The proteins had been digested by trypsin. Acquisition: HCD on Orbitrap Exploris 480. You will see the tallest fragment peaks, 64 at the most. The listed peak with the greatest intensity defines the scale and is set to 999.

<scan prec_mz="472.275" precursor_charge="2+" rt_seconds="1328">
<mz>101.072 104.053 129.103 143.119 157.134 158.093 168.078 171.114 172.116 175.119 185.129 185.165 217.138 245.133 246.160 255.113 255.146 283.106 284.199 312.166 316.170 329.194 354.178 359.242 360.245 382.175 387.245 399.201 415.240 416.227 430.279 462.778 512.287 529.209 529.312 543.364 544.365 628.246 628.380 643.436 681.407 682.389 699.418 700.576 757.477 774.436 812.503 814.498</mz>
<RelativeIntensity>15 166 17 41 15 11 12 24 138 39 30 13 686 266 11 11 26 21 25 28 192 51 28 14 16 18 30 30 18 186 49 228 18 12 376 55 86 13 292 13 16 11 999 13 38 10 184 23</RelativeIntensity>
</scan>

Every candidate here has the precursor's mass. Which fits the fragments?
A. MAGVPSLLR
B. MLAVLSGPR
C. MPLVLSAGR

The answer is B, MLAVLSGPR. b and y ions matched: 2 for A, 10 for B and 2 for C.

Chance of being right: 0.99
Assigned peaks:
imm(M)	104.05
internal AV-CO	143.12
internal LA-CO	157.13
y1-NH3	158.09
internal AV	171.11
y1	175.12
internal LA	185.13
a2	217.14
b2	245.13
y2-NH3	255.15
internal LAV	284.20
y3-NH3	312.17
b3	316.17
y3	329.19
a4	387.25
y4-NH3	399.20
b4	415.24
y4	416.23
y5-NH3	512.29
y5	529.31
y6	628.38
y7-H2O	681.41
y7-NH3	682.39
y7	699.42
y8	812.50